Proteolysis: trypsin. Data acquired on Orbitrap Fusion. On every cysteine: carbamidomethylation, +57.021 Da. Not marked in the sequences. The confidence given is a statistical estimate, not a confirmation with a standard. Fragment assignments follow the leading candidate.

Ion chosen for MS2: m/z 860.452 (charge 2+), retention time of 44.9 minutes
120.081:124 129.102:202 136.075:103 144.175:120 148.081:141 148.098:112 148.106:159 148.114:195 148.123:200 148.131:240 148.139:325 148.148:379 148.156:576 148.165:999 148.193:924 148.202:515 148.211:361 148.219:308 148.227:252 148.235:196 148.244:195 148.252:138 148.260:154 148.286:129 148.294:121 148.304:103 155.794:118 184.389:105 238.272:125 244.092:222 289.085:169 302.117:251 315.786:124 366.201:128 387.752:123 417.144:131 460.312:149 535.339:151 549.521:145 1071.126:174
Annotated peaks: 120.081 immonium F, 129.102 y1-H2O, 289.085 b2, 417.144 b3, 460.312 y4
Putative peptide: [Acetyl]-MDQFEQLINVSLLK
Conf.: tentative, 60%
Next best: anything else (tentative, 40%)